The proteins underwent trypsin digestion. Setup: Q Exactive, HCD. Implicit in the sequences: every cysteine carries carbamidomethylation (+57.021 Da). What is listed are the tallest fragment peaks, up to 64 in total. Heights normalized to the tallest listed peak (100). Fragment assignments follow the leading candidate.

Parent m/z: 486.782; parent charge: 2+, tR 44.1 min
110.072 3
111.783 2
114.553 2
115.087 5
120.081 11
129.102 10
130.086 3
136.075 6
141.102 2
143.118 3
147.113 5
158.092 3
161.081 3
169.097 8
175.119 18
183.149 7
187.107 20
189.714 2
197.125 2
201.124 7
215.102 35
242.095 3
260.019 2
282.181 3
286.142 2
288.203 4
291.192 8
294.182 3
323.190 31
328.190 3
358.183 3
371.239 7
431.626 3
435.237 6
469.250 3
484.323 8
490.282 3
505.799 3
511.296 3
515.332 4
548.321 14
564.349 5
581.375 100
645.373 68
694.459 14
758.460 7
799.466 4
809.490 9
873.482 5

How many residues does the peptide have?
Peptide length = 8 residues.

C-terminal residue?
Arginine (R).

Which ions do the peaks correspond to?
175.12,y1
288.20,y2
435.24,y3
548.32,y4
645.37,y5
323.19,y5^2
758.46,y6
873.48,y7
215.10,b2
158.09,y1-NH3
371.24,y3-CH4SO
484.32,y4-CH4SO
581.38,y5-CH4SO
291.19,y5-CH4SO^2
694.46,y6-CH4SO
809.49,y7-CH4SO
187.11,a2

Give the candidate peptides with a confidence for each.
1. VDIPLM(ox)LR - 99%

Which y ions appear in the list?
y1, y2, y3, y4, y5, y6 and y7.